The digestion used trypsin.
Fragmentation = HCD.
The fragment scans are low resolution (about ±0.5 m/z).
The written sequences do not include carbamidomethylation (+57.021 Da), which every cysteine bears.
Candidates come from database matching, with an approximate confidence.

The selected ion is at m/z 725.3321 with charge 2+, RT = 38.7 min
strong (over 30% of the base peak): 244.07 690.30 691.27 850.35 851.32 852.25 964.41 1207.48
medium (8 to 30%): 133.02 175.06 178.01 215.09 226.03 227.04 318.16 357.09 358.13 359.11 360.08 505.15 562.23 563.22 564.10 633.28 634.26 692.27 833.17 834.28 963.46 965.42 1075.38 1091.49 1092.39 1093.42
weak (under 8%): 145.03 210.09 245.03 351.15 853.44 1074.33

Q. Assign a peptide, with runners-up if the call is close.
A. GSVDQLCGAGGLCR (confidence 0.99)

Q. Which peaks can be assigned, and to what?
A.
* 175.06 = y1
* 505.15 = y4
* 562.23 = y5
* 633.28 = y6
* 690.30 = y7
* 850.35 = y8
* 963.46 = y9
* 1091.49 = y10
* 145.03 = b2
* 244.07 = b3
* 359.11 = b4
* 318.16 = y2-17
* 1074.33 = y10-17
* 226.03 = b3-18

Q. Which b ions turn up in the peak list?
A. b2, b3 and b4.

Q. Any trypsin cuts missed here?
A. No missed cleavages.